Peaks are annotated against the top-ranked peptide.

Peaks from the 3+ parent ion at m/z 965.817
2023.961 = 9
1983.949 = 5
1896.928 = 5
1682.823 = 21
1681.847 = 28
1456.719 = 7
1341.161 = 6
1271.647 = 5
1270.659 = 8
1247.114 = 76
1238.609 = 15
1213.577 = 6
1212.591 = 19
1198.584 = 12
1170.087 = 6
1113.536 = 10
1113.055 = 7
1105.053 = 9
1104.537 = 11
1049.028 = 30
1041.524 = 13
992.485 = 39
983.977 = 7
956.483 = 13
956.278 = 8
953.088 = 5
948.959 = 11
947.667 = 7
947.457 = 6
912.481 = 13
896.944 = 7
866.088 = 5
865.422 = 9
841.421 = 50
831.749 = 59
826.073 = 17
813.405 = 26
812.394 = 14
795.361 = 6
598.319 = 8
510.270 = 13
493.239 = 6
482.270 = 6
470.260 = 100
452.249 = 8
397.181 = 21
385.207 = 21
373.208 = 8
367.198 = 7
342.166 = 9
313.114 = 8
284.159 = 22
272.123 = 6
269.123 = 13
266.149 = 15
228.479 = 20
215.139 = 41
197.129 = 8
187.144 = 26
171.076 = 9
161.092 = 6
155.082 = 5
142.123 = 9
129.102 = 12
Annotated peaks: 373.208 y3 +PEK, 470.260 y4 +P, 598.319 y5 +Q, 813.405 y7 +SQ, 1041.524 y9 +EV, 1270.659 y11 +TK, 1456.719 y13 +GE, 1681.847 y15 +PQ, 841.421 y15 2+, 1896.928 y17 +SQ, 948.959 y17 2+, 1049.028 y19 2+ +IS, 1113.055 y20 2+ +Q, 1170.087 y21 2+ +N, 1198.584 y22 2+ +G, 1247.114 y23 2+ +P, 865.422 y24 3+ +T, 1341.161 y25 2+ +S, 215.139 b2 +LT, 912.481 b9, 1983.949 b19, 992.485 b19 2+, 1213.577 b23 2+, 129.102 y1-H2O, 452.249 y4-H2O, 896.944 y16-NH3 2+, 1104.537 y20-NH3 2+, 1238.609 y23-NH3 2+, 197.129 b2-H2O, 284.159 b3-H2O, 385.207 b4-H2O, 983.977 b19-NH3 2+, 187.144 a2, 155.082 int PG, 269.123 int PGN, 397.181 int PGNQ, 510.270 int PGNQI
Candidate peptides:
  LTSTPGNQISSQPQGETKEVSQQPPEK (prob. 99%)
Formula: C121H199N35O47 | Share of listed intensity explained: 69% | Bond coverage: 18 of 26 | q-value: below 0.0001 | From protein: DNA helicase MCM9 (MCM9, Q9NXL9) | Residues: 974-1000 | Organism: Homo sapiens | Precursor neutral mass: 2894.429 Da

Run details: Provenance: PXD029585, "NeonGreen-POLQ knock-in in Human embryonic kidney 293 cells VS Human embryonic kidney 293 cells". The sample was obtained from Homo sapiens. Sample details: strain: HEK-293T; material: nuclear extract; extract: mNeonGreen-Trap immunoprecipitation. Proteins were proteolysed with trypsin. Measured on Orbitrap Exploris 480 (HCD).